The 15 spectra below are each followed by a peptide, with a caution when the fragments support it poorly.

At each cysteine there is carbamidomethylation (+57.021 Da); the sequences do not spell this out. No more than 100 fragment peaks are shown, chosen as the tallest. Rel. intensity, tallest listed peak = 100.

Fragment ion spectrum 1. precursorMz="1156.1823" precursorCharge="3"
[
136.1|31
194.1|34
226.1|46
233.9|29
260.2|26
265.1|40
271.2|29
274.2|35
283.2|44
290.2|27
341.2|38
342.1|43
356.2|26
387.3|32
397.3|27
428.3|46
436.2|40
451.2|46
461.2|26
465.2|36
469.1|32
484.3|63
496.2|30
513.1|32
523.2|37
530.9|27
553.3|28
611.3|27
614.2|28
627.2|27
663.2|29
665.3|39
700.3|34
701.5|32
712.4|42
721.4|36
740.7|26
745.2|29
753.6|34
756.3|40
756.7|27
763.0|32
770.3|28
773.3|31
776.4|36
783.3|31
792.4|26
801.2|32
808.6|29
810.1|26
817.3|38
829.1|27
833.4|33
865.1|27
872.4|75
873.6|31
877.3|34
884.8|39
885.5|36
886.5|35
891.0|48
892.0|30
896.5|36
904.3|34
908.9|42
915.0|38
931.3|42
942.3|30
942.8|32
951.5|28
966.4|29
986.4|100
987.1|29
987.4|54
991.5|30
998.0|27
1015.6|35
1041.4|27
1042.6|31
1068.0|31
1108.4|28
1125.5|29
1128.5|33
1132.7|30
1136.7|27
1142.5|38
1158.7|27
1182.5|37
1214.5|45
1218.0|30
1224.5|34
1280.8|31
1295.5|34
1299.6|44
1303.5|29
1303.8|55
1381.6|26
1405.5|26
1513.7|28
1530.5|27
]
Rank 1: no peptide assigned
Precursor neutral mass: 3465.525 Da

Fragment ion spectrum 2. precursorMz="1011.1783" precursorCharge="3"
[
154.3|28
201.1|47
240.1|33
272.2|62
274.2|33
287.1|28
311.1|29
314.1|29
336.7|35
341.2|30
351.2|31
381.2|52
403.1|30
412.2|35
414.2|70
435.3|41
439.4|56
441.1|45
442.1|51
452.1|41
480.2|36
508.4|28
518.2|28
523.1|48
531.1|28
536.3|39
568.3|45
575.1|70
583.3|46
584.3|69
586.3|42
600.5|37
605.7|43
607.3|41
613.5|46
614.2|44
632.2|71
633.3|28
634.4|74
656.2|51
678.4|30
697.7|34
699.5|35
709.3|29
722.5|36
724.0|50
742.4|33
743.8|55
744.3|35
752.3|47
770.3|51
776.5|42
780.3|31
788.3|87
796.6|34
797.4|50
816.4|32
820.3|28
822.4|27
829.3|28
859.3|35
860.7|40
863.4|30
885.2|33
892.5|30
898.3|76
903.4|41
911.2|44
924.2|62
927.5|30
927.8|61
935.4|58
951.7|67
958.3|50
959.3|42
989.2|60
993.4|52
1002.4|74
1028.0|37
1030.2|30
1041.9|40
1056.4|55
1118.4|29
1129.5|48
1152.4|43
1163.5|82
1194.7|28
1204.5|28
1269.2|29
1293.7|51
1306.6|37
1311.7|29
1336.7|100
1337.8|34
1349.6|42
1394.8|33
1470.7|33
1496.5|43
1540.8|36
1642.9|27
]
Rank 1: no confident match
Precursor neutral mass: 3030.513 Da

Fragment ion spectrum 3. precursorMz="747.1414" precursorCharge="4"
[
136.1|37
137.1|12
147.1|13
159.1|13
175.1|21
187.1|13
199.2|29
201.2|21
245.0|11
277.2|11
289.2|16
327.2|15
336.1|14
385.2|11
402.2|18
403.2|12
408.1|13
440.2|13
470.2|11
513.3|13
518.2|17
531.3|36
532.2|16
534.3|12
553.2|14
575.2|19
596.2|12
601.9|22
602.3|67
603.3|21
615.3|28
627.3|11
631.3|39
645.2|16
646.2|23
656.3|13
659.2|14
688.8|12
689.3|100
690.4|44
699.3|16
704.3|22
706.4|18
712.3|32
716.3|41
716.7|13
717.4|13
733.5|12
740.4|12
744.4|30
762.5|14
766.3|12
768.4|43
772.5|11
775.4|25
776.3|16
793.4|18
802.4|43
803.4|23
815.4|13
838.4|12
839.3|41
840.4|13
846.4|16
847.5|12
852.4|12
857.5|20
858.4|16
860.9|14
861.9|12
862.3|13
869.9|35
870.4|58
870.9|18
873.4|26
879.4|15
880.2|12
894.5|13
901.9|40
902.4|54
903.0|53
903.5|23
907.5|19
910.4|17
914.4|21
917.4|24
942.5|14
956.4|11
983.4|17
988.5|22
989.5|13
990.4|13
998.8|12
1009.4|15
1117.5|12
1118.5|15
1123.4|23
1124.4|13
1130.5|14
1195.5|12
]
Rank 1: no peptide assigned
Precursor neutral mass: 2984.536 Da

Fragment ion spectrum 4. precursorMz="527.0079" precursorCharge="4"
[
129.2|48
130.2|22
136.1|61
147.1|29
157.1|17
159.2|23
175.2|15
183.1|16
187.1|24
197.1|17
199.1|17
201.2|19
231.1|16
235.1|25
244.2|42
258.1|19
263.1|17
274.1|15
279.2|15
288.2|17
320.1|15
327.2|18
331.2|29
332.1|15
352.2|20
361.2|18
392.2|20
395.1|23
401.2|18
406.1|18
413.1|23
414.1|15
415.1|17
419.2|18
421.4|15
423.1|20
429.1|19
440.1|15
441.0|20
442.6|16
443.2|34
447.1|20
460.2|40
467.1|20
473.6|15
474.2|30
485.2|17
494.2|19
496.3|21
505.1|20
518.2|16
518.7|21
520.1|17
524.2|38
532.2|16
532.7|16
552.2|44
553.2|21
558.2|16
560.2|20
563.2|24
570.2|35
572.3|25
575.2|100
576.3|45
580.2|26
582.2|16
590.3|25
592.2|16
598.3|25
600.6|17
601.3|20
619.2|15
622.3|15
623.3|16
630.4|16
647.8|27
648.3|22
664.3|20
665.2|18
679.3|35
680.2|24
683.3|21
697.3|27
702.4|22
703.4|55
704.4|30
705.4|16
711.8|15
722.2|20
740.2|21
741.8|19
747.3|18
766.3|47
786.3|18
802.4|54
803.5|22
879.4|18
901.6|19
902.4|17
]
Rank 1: unknown
Precursor neutral mass: 2104.002 Da

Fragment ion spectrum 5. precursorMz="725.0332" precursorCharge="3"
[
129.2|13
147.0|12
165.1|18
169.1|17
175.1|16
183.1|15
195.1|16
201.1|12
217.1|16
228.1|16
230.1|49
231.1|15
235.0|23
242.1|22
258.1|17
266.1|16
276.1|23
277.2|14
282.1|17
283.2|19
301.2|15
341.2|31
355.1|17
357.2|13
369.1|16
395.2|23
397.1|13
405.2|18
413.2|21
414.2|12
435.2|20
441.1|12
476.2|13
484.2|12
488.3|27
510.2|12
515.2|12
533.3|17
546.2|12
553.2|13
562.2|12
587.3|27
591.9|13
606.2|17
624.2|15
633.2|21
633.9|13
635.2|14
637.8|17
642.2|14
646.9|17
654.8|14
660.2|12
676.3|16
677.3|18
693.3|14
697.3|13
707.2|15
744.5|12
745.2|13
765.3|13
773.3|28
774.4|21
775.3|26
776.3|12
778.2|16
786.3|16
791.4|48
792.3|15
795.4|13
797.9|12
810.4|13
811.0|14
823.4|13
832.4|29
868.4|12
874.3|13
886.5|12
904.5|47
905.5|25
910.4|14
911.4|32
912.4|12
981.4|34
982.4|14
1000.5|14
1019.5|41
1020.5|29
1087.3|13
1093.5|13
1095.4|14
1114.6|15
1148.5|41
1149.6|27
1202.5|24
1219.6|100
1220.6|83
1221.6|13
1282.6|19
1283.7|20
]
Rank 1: FQEQVQMPANNLSVVFHKG
Confidence: 90%
Modifications: none | Molecular formula: C97H149N27O28S | Bond coverage: 11 of 18 | Protein: SAM-dependent methyltransferase (Tery_4757, Q10VL3) | Precursor neutral mass: 2172.078 Da
Ions assigned:
341.2,y3+ +HKG
488.3,y4+ +F
773.3,y7+ +SVV
886.5,y8+ +L
1000.5,y9+ +N
1114.6,y10+ +N
1282.6,y12+ +PA
276.1,b2+ +FQ
405.2,b3+ +E
533.3,b4+ +Q
744.5,b13++
258.1,b2-H2O+
515.2,b4-H2O+
587.3,y5+ or b10++
1283.7,y12+ isotope

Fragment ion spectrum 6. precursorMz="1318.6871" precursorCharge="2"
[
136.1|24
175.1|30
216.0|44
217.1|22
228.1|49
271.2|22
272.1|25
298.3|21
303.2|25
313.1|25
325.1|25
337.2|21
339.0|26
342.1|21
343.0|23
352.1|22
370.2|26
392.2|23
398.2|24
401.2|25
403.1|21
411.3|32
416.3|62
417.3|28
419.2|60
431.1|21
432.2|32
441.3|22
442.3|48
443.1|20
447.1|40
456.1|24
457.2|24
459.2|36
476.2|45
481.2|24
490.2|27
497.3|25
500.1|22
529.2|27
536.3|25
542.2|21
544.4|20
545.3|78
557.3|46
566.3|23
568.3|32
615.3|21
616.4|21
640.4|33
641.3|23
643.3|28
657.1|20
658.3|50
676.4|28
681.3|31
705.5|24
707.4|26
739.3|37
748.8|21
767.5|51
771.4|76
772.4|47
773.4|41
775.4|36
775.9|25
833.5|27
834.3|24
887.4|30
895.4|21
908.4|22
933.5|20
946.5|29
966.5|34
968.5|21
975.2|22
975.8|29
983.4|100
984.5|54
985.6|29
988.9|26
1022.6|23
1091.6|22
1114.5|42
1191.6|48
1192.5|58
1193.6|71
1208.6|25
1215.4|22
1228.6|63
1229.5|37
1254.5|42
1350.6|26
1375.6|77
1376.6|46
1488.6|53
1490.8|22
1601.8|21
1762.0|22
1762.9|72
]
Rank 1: LNVNTYSNLQIFNMPDLIEIQR picked at isotope +1
Confidence: 90%
Modifications: none | Molecular formula: C117H187N31O36S | Bond coverage: 14 of 21 | Precursor neutral mass: 2635.360 Da (M+1 peak)
Ions assigned:
175.1,y1+ +R
303.2,y2+ +Q
416.3,y3+ +I
545.3,y4+ +E
658.3,y5+ +I
771.4,y6+ +L
983.4,y8+ +PD
1114.5,y9+ +M
1228.6,y10+ +N
1375.6,y11+ +F
1488.6,y12+ +I
228.1,b2+ +LN
441.3,b4+ +VN
542.2,b5+ +T
398.2,y3-H2O+
775.4,b7-NH3+
136.1,Imm-Y
772.4,y6+ isotope
984.5,y8+ isotope
1229.5,y10+ isotope
1376.6,y11+ isotope

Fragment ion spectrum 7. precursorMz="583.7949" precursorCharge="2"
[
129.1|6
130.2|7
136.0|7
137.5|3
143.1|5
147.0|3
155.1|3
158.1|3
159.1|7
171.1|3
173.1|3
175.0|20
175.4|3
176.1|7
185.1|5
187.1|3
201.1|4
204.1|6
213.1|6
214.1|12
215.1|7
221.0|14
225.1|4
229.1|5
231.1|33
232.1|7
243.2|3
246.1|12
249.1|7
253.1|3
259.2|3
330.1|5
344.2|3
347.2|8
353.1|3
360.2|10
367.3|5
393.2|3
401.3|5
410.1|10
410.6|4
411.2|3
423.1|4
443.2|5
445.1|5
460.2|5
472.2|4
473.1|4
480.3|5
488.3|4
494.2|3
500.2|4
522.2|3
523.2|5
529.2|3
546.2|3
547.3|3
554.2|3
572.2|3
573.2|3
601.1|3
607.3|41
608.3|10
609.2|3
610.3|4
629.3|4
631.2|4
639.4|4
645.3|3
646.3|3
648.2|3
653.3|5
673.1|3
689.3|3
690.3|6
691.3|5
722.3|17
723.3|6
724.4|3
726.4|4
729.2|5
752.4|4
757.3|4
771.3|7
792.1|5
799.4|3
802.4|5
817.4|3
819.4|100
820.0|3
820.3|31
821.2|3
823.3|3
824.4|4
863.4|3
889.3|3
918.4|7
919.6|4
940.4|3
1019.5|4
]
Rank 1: no peptide assigned
Precursor neutral mass: 1165.575 Da

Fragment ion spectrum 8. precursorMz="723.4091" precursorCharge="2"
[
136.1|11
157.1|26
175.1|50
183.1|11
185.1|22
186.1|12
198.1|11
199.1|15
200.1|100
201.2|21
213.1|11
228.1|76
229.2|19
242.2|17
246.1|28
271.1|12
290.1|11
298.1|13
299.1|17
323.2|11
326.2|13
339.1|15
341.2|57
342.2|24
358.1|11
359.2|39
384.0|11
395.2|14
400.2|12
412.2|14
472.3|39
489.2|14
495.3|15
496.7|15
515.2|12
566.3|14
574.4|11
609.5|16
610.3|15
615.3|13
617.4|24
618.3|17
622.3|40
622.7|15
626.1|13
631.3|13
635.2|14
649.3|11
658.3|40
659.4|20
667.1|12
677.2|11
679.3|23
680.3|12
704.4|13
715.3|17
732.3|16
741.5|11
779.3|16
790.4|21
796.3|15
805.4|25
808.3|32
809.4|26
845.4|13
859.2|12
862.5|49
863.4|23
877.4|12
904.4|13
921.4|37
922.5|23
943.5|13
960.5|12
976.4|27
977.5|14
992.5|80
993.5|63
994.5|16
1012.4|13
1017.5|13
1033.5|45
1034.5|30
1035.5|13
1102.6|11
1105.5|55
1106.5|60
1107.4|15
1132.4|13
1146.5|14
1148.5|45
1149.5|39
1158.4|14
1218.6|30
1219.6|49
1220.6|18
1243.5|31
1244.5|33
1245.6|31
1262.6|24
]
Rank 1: NILLALENKFDR
Confidence: 98%
Modifications: none | Molecular formula: C65H108N18O19 | Bond coverage: 8 of 11 | Protein: Glutaredoxin (Tery_0356, Q119J9) | Precursor neutral mass: 1444.804 Da
Ions assigned:
175.1,y1+ +R
290.1,y2+ +D
679.3,y5+ +NKF
808.3,y6+ +E
921.4,y7+ +L
992.5,y8+ +A
1105.5,y9+ +L
1218.6,y10+ +L
228.1,b2+ +NI
341.2,b3+ +L
157.1,y1-H2O+
790.4,y6-H2O+
323.2,b3-H2O+
200.1,a2+
680.3,y5+ isotope
922.5,y7+ isotope
993.5,y8+ isotope

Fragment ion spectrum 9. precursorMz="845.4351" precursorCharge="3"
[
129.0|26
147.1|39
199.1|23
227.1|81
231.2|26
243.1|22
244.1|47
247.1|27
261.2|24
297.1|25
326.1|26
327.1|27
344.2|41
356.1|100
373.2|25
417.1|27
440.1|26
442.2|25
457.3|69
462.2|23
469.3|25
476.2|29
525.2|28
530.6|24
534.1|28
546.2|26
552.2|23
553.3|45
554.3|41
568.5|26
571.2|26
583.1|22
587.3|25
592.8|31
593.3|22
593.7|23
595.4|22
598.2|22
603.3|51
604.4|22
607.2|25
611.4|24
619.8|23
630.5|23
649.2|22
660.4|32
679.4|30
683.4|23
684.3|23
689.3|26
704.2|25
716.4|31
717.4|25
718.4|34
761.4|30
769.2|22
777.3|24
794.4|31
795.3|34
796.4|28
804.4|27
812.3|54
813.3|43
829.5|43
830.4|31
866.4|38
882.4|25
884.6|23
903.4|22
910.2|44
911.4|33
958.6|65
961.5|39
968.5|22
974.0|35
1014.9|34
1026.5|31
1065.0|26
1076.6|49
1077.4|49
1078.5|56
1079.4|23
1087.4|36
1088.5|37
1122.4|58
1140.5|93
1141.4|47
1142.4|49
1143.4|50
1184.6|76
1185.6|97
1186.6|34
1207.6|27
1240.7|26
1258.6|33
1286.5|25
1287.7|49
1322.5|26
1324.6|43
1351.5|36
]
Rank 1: no reliable match
Precursor neutral mass: 2533.283 Da

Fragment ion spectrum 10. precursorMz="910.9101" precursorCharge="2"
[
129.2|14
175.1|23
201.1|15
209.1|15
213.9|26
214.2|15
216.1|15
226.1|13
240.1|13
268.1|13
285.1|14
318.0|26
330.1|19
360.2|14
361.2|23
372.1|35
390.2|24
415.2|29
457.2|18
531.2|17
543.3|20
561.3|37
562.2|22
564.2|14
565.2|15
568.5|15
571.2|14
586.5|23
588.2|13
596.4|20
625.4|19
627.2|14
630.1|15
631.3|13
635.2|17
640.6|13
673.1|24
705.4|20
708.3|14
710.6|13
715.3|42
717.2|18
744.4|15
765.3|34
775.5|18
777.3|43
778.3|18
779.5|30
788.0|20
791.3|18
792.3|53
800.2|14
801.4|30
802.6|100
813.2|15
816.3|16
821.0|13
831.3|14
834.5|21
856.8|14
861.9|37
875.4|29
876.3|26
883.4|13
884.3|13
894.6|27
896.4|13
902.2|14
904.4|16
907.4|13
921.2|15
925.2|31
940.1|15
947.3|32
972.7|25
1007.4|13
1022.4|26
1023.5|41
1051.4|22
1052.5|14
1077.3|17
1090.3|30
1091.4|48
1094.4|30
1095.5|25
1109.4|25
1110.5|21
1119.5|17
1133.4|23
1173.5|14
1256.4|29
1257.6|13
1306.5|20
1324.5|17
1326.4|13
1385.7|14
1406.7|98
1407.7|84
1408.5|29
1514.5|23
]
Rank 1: NKEEFSFM[Oxidation]SAGVSSER
Confidence: 90%
Modifications: oxidation on M8 | Molecular formula: C76H117N21O29S | Bond coverage: 5 of 15 | Protein: ornithine cyclodeaminase (Tery_4659, Q10VU6) | Precursor neutral mass: 1819.806 Da
Ions assigned:
175.1,y1+ +R
705.4,y7+
792.3,y8+ +S
1173.5,y11+ +SFM[Oxidation]
372.1,b3+ +NKE
226.1,b2-NH3+
630.1,b5-H2O+
717.2,b6-H2O+
902.2,prec-H2O++

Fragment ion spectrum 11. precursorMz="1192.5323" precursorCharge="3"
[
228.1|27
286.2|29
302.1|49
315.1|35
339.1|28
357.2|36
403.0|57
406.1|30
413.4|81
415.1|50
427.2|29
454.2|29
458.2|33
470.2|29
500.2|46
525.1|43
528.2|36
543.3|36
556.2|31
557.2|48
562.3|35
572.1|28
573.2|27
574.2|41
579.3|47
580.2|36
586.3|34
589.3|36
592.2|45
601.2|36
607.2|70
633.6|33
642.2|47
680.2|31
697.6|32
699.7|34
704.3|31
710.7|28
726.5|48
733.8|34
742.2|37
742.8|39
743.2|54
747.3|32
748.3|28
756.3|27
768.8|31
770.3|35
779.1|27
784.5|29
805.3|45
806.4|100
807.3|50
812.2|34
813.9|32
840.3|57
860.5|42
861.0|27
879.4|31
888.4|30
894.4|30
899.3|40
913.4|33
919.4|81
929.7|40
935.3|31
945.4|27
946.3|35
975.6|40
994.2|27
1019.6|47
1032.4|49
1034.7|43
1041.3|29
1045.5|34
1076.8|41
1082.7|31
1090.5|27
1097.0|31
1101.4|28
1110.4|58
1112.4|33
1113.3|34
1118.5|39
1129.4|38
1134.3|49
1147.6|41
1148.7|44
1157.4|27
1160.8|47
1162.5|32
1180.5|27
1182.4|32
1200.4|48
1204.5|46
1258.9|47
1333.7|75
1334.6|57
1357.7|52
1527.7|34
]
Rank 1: VSDSAM[Oxidation]PAGNYATDSAAVSCTGIGEDIIDECLAAK
Confidence: 90%
Modifications: oxidation on M6 | Molecular formula: C146H235N39O59S3 | Bond coverage: 12 of 34 | Protein: Asparaginase (Tery_0258, Q119T2) | Precursor neutral mass: 3574.575 Da
Ions assigned:
562.3,y5+
806.4,y7+ +DE
919.4,y8+ +I
1032.4,y9+ +I
1147.6,y10+ +D
1333.7,y12+ +GE
1090.5,y21++
302.1,b3+ +VSD
607.2,b6+ +SAM[Oxidation]
704.3,b7+ +P
946.3,b10+ +AGN
1180.5,b12+ +YA
807.3,y7+ isotope
1334.6,y12+ isotope

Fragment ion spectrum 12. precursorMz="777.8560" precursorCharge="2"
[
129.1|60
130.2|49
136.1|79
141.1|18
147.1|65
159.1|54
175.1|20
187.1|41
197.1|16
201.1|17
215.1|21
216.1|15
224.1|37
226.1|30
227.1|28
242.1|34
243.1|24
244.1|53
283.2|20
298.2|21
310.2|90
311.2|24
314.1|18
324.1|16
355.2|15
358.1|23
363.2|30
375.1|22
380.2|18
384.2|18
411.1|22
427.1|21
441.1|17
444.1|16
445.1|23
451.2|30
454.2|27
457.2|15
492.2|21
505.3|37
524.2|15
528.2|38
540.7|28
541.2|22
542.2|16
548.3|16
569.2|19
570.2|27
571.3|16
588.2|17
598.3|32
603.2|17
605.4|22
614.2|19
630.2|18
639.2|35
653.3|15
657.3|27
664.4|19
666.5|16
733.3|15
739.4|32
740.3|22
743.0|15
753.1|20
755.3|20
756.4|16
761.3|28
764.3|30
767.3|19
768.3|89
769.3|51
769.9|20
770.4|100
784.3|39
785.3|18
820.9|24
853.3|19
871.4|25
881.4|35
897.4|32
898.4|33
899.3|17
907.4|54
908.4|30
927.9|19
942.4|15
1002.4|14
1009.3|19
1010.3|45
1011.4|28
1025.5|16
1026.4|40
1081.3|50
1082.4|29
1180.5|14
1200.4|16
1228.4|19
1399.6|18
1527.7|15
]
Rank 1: QDMSWHLEAFYK
Confidence: 99%
Modifications: none | Molecular formula: C72H99N17O20S | Bond coverage: 9 of 11 | Protein: Carbohydrate-selective porin OprB (Tery_1234, Q116J0) | Precursor neutral mass: 1553.697 Da
Ions assigned:
147.1,y1+ +K
310.2,y2+ +Y
457.2,y3+ +F
528.2,y4+ +A
657.3,y5+ +E
770.4,y6+ +L
907.4,y7+ +H
454.2,y7++
1180.5,y9+ +SW
244.1,b2+ +QD
375.1,b3+ +M
898.4,b7+
129.1,y1-H2O+
226.1,b2-H2O+
358.1,b3-NH3+
444.1,b4-H2O+
445.1,b4-NH3+
630.2,b5-H2O+
767.3,b6-H2O+
881.4,b7-NH3+
1009.3,b8-H2O+
1228.4,b10-NH3+
136.1,Imm-Y
159.1,Imm-W
899.3,b7+ isotope
908.4,y7+ isotope

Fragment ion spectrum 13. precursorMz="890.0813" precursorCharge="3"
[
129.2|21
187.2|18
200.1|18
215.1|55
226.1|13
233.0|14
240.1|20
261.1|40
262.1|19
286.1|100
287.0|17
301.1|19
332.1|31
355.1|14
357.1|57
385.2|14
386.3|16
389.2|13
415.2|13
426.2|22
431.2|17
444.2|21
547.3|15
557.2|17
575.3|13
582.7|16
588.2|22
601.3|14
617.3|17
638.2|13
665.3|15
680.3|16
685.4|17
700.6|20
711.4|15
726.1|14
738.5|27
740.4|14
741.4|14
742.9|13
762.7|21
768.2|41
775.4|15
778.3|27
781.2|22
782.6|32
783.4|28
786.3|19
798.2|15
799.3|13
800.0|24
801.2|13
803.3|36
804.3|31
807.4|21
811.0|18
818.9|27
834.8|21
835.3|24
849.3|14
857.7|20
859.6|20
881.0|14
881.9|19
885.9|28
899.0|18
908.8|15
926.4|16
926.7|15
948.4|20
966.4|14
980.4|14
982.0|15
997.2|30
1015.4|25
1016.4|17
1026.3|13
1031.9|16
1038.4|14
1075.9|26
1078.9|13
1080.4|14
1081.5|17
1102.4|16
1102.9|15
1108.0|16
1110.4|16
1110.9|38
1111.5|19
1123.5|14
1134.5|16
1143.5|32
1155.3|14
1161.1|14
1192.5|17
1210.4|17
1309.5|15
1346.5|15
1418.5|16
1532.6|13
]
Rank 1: VDAVASMVYHNYM[Oxidation]RPDGEWVANK
Confidence: 98%
Modifications: oxidation on M13 | Molecular formula: C117H174N32O36S2 | Bond coverage: 11 of 22 | Protein: 1,4-alpha-glucan branching enzyme GlgB (glgB, Q114I1) | Precursor neutral mass: 2667.222 Da
Ions assigned:
261.1,y2+ +NK
332.1,y3+ +A
431.2,y4+ +V
617.3,y5+ +W
803.3,y7+ +GE
1015.4,y9+ +PD
741.4,y12++ +YM[Oxidation]R
948.4,y15++ +YHN
1192.5,y20++
215.1,b2+ +VD
286.1,b3+ +A
385.2,b4+ +V
1026.3,b18++
786.3,y7-NH3+
740.4,b13-H2O++
187.2,a2+
357.1,a4+
1110.9,b19-H2O++ or b19-NH3++
1016.4,y9+ isotope

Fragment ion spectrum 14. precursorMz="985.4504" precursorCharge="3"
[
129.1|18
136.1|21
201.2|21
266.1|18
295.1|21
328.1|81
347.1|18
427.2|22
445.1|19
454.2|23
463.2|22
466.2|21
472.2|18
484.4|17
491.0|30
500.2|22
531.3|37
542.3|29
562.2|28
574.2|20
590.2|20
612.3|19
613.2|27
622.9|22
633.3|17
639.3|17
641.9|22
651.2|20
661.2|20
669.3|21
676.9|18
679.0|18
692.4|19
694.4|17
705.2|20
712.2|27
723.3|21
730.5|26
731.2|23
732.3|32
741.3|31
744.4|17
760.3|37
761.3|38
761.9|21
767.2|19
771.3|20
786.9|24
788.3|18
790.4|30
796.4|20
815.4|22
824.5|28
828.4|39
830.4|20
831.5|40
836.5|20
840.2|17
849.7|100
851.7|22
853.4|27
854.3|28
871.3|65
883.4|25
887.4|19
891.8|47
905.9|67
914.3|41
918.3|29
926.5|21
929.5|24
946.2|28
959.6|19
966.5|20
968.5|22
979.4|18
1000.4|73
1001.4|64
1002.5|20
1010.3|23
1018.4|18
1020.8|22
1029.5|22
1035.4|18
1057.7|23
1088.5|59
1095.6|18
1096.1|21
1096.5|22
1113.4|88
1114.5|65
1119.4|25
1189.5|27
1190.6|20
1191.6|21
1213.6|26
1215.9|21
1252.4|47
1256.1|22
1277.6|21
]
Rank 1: AMWM[Oxidation]M[Oxidation]LQQEAPDDYVIATNETHSIK
Confidence: 55%
Competing matches: AM[Oxidation]WMM[Oxidation]LQQEAPDDYVIATNETHSIK 20%; AM[Oxidation]WM[Oxidation]MLQQEAPDDYVIATNETHSIK 15%
Positional isomers that this scan does not fully resolve.
Protein: GDP-mannose 4,6-dehydratase (gmd, Q118X8) | Precursor neutral mass: 2953.329 Da
Ions assigned (best match):
347.1,y3+ +SIK
484.4,y4+ +H
828.4,y7+ +NET
929.5,y8+ +T
1000.4,y9+ +A
1113.4,y10+ +I
887.4,y16++
796.4,b6+
1252.4,b10+
790.4,b13++ +PDD
1096.5,y10-NH3+
1035.4,b8-NH3+
136.1,Imm-Y
1114.5,y10+ isotope

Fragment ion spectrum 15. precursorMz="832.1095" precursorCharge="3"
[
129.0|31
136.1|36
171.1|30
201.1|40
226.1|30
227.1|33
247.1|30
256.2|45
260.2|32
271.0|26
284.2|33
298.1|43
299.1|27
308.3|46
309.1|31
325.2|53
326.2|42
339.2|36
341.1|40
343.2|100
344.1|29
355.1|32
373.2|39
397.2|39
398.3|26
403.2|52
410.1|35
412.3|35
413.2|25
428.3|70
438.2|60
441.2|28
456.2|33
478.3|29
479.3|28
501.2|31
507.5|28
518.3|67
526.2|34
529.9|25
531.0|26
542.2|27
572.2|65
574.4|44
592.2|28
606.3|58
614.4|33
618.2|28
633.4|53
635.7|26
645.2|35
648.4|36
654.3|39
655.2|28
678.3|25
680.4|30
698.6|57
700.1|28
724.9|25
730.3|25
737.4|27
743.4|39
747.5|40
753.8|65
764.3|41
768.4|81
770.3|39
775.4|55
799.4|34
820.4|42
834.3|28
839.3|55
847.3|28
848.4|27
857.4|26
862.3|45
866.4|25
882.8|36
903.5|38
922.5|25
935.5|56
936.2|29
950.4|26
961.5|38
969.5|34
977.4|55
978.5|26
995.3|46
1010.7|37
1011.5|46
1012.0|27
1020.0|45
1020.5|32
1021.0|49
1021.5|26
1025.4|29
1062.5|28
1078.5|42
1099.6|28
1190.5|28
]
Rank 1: ATLGIPPLPLDAEQTSDLCELLK
Confidence: 90%
Modifications: only the fixed ones | Molecular formula: C110H184N26O37S | Bond coverage: 9 of 22 | Protein: Aconitate hydratase B (Tery_0664, Q118H1) | Precursor neutral mass: 2493.307 Da
Ions assigned:
260.2,y2+ +LK
373.2,y3+ +L
775.4,y6+ +LCE
977.4,y8+ +SD
1078.5,y9+ +T
866.4,y15++
1020.0,y18++ +PPL
343.2,b4+
456.2,b5+ +I
645.2,b13++
129.0,y1-H2O+
857.4,y15-H2O++
700.1,b14-H2O++
978.5,y8+ isotope

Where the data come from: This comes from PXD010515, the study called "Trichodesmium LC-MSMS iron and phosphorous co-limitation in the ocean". Source organism: Trichodesmium erythraeum IMS101. Recorded for this sample: strain: IMS101. The protease used was trypsin. Recorded on Orbitrap Fusion. Expect fragment mass errors of up to 0.5 m/z.